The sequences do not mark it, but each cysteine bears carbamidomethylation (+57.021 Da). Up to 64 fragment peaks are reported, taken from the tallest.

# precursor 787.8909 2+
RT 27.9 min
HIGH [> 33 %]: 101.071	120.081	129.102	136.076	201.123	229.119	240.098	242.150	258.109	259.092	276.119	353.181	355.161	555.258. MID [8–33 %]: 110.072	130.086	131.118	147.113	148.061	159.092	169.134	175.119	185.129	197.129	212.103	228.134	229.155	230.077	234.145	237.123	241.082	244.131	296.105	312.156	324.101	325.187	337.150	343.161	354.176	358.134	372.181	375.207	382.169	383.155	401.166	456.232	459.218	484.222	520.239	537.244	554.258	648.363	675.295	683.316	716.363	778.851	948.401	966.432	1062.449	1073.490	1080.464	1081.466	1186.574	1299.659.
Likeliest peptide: FKDEPVQNDILQE
Estimated confidence: confident
Not ruled out: none
Modified residues: none | Precursor mass error: +3.1 ppm | Backbone bonds with an ion: 6 of 12 | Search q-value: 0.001 | Taxon: Saccharomyces cerevisiae | Cleavage: one end was not made by the enzyme | Order not shown by the fragments: F1-E4, P5-V6, Q7-D9
Peak identities: 101.071 [Q immonium], 120.081 [F immonium], 148.061 [y(1)], 258.109 [y(2)-18], 259.092 [y(2)-17], 276.119 [y(2)], 325.187 [internal-PVQ], 343.161 [internal-NDI], 358.134 [internal-QND], 520.239 [b(4)], 537.244 [b(9)^2], 554.258 [internal-PVQND], 716.363 [b(6)], 1073.490 [b(9)], 1186.574 [b(10)], 1299.659 [b(11)]

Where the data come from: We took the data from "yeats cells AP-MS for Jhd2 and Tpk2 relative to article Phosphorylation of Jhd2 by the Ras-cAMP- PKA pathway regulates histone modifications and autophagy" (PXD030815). Material from Saccharomyces cerevisiae was analysed. The study asks how glucose availability, via the Ras-cAMP-PKA pathway, regulates histone H3K4 trimethylation through phosphorylation of the demethylase Jhd2 by the PKA subunit Tpk2. Affinity purification-mass spectrometry of tagged Jhd2 and Tpk2 from yeast was used to find interacting proteins and to map Jhd2 phosphorylation sites (S321, S340). Sample details: material: affinity-purified protein complexes from cell lysate; medium: YPD rich medium; time: grown to OD600 1.0; extract: anti-FLAG or IgG bead affinity purification, on-bead trypsin digest. Proteins were proteolysed with trypsin. Spectra were acquired by HCD fragmentation; the instrument was Q Exactive HF.